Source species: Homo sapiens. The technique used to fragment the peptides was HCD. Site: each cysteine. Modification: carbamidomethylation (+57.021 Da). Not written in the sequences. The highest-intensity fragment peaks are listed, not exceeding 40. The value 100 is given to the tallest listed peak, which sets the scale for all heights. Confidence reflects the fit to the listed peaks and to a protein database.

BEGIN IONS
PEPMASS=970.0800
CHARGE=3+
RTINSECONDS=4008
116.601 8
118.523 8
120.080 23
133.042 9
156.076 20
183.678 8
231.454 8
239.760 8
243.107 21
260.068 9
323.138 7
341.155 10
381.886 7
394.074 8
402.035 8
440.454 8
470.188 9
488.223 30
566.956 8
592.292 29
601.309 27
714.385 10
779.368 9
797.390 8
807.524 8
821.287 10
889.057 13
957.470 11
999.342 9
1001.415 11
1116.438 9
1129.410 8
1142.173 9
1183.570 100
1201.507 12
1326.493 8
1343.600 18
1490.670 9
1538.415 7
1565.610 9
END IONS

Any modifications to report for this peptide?
Yes. To be listed: oxidation on M9.

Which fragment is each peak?
120.080 Imm-F, 133.042 Imm-C(cam), 156.076 y1, 243.107 b2, 341.155 y3, 470.188 internal PEDQ, 488.223 y4, 592.292 y10^2+, 601.309 y5, 714.385 y6, 779.368 b7-H2O, 957.470 y8, 1001.415 b9, 1183.570 y10, 1201.507 b11, 1343.600 y11, 1490.670 y12, 1565.610 b14

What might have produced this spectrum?
NQSPQLEGM[Oxidation]AEGCFCPEDQILFNAH, 0.99

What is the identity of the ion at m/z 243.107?
The m/z 243.107 peak is b2, meaning the first 2 residues (NQ), charge 1+.

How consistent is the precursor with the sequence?
Referenced to the computed m/z of 970.0827, the error is -2.8 ppm.

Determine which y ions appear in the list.
y1, y3, y4, y5, y6, y8, y10, y11 and y12.

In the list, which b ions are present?
b2, b9, b11 and b14.